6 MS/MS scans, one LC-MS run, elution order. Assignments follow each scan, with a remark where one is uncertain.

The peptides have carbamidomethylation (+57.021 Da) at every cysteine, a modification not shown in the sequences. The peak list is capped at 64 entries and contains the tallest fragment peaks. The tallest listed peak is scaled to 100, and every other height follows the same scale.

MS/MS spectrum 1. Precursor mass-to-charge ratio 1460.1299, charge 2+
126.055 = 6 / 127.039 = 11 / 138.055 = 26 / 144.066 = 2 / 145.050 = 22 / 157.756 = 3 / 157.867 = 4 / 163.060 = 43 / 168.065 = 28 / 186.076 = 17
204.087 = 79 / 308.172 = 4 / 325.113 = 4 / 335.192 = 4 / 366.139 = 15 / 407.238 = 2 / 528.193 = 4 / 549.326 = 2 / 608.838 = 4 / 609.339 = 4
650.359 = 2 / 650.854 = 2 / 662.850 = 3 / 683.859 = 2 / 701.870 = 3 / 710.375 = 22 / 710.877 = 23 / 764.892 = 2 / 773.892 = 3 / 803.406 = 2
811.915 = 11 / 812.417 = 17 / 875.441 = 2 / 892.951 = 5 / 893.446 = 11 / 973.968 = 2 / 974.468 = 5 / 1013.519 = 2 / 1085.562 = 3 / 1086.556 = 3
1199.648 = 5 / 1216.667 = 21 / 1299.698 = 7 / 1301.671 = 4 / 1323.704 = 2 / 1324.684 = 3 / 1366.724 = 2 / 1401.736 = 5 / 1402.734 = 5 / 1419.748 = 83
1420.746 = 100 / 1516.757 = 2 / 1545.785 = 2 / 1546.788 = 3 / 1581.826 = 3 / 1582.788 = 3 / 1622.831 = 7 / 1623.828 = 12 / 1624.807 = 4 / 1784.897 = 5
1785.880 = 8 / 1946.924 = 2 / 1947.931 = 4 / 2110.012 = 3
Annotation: 1420.746 = Y1 iso1 | 1419.748 = Y1 | 204.087 = oxonium HexNAc | 168.065 = oxonium HexNAc-2H2O | 138.055 = oxonium HexNAc fragment | 710.877 = Y1(2+) iso1 | 710.375 = Y1(2+) | 1216.667 = Y0 | 812.417 = Y2(2+) iso1 | 186.076 = oxonium HexNAc-H2O | 366.139 = oxonium HexHexNAc | 1623.828 = Y2 iso1 | 811.915 = Y2(2+) | 1622.831 = Y2 | 1784.897 = Y3 | 974.468 = Y4(2+) iso1 | 892.951 = Y3(2+) | 1947.931 = Y4 iso1 | 308.172 = b3 | 335.192 = y3 | 609.339 = Y0(2+) iso1 | 608.838 = Y0(2+) | 528.193 = oxonium Hex2HexNAc | 1086.556 = y10-17 | 1085.562 = y10-18 | 973.968 = Y4(2+) | 407.238 = b4 | 1946.924 = Y4 | 144.066 = oxonium HexNAc fragment | 549.326 = y5
Rank 1: LGHVN[+1702.5813]FTISTK, 0.90
Calculated mass: 2918.2425 Da
Protein match: Alpha-2-macroglobulin like 1 (A2ML1, F1MB32)
Residues: 867-877
Stretches of unproven order: L1-H3, N5-F6, T7-I8, S9-K11

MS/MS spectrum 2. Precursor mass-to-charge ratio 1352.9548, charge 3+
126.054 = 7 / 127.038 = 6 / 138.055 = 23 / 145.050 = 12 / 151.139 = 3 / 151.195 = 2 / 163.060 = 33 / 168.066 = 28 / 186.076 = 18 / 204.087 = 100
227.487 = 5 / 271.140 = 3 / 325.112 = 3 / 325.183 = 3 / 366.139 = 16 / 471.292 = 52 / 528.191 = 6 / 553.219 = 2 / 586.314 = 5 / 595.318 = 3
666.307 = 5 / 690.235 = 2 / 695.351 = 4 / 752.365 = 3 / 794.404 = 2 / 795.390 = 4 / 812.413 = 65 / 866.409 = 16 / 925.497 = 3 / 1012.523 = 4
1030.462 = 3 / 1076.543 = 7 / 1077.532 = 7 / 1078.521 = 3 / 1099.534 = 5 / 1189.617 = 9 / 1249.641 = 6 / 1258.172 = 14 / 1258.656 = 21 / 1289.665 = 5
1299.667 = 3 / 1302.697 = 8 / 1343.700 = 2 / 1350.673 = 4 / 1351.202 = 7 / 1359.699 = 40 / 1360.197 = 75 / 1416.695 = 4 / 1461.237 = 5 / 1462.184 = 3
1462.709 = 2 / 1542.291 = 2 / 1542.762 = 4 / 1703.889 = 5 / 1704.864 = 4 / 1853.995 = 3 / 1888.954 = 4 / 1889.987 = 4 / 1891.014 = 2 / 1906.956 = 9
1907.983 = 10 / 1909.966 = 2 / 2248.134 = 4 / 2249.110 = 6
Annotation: 204.087 = oxonium HexNAc | 1360.197 = Y1(2+) iso1 | 812.413 = y7 | 471.292 = y4 | 1359.699 = Y1(2+) | 168.066 = oxonium HexNAc-2H2O | 138.055 = oxonium HexNAc fragment | 186.076 = oxonium HexNAc-H2O | 366.139 = oxonium HexHexNAc | 866.409 = b9 | 1258.172 = Y0(2+) | 1189.617 = b12 | 1302.697 = b13 | 1076.543 = b11 | 528.191 = oxonium Hex2HexNAc | 666.307 = int PEDPNI | 1703.889 = b17 | 586.314 = y5 | 1461.237 = Y2(2+) | 695.351 = b7 | 1012.523 = y9 | 795.390 = y7-17 | 325.183 = int NPI | 595.318 = b12(2+) | 925.497 = y8 | 271.140 = b3 | 752.365 = b8 | 1542.291 = Y3(2+) | 794.404 = y7-18 | 553.219 = int PEDPN
Rank 1: GNVVTSHGNPILLN[+1540.5285]SSIPEDPNIK picked at isotope +1, 0.90
Calculated mass: 4054.8363 Da
Protein match: 5'-nucleotidase (NT5E, Q05927)
Residues: 298-321
Stretches of unproven order: G1-V3, V4-H7, P10-I11, N14-S15, P18-E19, P21-K24

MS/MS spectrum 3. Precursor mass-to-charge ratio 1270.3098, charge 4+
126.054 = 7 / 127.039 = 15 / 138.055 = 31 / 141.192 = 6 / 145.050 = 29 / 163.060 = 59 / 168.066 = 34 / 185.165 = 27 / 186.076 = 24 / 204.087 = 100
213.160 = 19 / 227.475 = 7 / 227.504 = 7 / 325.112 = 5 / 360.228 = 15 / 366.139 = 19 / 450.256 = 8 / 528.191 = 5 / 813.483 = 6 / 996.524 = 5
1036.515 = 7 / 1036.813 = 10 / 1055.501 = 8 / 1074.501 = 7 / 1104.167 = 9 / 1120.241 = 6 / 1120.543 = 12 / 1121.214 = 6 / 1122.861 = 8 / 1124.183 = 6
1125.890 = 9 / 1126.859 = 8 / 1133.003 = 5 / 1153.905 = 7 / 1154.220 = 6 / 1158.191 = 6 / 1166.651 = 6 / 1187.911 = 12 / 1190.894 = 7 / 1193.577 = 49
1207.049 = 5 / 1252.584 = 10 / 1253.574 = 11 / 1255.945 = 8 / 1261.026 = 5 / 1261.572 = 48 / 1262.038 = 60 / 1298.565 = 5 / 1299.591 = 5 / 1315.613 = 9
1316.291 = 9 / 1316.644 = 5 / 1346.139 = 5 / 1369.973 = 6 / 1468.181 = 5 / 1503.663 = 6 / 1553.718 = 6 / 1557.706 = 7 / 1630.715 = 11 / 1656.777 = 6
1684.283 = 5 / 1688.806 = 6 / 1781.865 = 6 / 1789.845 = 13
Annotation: -
Rank 1: no confident match

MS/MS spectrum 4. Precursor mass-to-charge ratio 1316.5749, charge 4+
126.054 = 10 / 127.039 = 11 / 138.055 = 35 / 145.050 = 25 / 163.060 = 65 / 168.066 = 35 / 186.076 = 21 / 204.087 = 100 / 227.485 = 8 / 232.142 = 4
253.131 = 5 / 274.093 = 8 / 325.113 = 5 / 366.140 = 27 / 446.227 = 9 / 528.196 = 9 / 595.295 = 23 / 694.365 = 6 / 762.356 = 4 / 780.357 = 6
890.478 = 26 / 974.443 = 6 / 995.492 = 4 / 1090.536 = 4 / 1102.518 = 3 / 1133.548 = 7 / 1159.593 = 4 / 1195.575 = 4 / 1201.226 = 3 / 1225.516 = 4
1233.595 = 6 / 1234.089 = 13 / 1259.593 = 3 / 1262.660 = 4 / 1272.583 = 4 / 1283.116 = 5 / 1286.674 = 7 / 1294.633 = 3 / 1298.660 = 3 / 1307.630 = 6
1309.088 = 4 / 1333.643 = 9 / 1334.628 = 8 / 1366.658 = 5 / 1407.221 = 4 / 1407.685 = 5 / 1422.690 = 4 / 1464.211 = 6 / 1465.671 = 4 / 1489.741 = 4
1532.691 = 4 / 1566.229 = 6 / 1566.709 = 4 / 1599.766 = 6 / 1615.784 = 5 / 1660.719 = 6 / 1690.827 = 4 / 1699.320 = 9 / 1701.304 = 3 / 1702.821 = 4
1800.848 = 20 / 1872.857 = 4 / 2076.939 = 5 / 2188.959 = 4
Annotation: 204.087 = oxonium HexNAc | 138.055 = oxonium HexNAc fragment | 168.066 = oxonium HexNAc-2H2O | 366.140 = oxonium HexHexNAc | 890.478 = y8 | 595.295 = y5 | 186.076 = oxonium HexNAc-H2O | 1800.848 = Y1(2+) | 1234.089 = y23(2+) iso1 | 1699.320 = Y0(2+) | 528.196 = oxonium Hex2HexNAc | 1333.643 = y25(2+) | 1233.595 = y23(2+) | 694.365 = y6 | 1464.211 = y27(2+) | 1283.116 = y24(2+) | 1262.660 = y12 | 1090.536 = b11 | 232.142 = y2 | 1422.690 = y13
Rank 1: SLGNVN[+1864.6342]FTVSAEAVESQELCGSEVPVVPEHGR picked at isotope +1, 0.90
Calculated mass: 5261.2598 Da
Protein match: Alpha-2-macroglobulin (A2M, Q7SIH1)
Residues: 865-896
Stretches of unproven order: S1-V5, N6-F7, S10-A11, E12-L19, G21-V24, P25-V26, P28-H30, G31-R32

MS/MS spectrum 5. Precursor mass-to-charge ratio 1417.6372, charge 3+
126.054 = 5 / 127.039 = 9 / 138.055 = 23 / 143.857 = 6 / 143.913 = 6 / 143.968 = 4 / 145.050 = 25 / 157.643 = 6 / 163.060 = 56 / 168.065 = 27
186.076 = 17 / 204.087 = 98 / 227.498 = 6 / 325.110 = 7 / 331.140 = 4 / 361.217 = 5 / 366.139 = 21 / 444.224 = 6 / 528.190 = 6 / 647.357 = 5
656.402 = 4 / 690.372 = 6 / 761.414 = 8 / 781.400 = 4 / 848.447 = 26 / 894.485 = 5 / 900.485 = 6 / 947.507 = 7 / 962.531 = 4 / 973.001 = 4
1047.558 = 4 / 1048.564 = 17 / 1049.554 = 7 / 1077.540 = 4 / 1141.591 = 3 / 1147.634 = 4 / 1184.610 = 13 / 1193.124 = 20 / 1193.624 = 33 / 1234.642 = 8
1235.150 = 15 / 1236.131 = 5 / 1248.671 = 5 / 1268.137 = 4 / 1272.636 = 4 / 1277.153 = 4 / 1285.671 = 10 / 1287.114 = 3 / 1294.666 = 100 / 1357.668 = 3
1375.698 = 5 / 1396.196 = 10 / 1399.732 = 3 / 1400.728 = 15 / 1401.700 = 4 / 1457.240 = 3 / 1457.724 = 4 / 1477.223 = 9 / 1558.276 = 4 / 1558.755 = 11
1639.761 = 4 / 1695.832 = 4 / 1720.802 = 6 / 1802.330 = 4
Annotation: 1294.666 = Y1(2+) | 204.087 = oxonium HexNAc | 1193.624 = Y0(2+) iso1 | 168.065 = oxonium HexNAc-2H2O | 848.447 = y8 | 138.055 = oxonium HexNAc fragment | 366.139 = oxonium HexHexNAc | 1193.124 = Y0(2+) | 186.076 = oxonium HexNAc-H2O | 1048.564 = y10 | 1396.196 = Y2(2+) | 1477.223 = Y3(2+) | 761.414 = y7 | 947.507 = y9 | 690.372 = y6 | 528.190 = oxonium Hex2HexNAc | 444.224 = b4 | 894.485 = b8 | 1248.671 = y12 | 361.217 = y3 | 1147.634 = y11 | 331.140 = b3 | 781.400 = b7 | 1558.276 = Y4(2+)
Rank 1: GCLLLSHLN[+1864.6342]ETVTVSASLESVR picked at isotope +1, 0.90
Calculated mass: 4248.8711 Da
Protein match: Alpha-2-macroglobulin (A2M, Q7SIH1)
Residues: 47-68
Stretches of unproven order: G1-L3, L5-H7, N9-E10, S17-E19, S20-R22

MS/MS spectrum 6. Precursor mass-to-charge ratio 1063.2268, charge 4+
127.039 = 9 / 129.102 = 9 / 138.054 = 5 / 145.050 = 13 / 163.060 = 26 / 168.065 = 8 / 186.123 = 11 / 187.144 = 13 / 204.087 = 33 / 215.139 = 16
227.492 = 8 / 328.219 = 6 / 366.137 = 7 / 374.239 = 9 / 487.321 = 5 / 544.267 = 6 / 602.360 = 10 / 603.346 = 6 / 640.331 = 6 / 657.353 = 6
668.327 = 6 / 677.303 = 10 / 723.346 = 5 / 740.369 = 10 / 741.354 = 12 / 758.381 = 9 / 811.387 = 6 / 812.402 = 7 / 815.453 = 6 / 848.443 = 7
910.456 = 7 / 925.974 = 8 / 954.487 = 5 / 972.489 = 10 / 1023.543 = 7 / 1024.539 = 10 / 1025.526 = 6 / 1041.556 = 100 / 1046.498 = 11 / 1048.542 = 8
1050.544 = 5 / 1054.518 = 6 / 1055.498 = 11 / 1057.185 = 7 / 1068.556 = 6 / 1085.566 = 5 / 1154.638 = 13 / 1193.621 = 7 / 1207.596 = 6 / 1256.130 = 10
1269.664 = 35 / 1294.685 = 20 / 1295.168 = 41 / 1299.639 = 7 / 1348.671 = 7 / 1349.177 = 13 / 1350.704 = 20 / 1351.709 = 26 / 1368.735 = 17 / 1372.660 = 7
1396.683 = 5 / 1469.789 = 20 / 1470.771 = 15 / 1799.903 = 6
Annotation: -
Rank 1: no reliable match

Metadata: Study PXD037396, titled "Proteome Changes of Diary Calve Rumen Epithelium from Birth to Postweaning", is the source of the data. The sample was obtained from Bos taurus. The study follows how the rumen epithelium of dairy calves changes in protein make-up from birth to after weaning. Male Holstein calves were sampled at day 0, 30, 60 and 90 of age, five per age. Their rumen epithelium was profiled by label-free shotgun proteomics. Experimental condition: strain: Holstein; material: rumen epithelium. Cleaved with trypsin. Fragmentation by HCD; spectra measured on Q Exactive HF.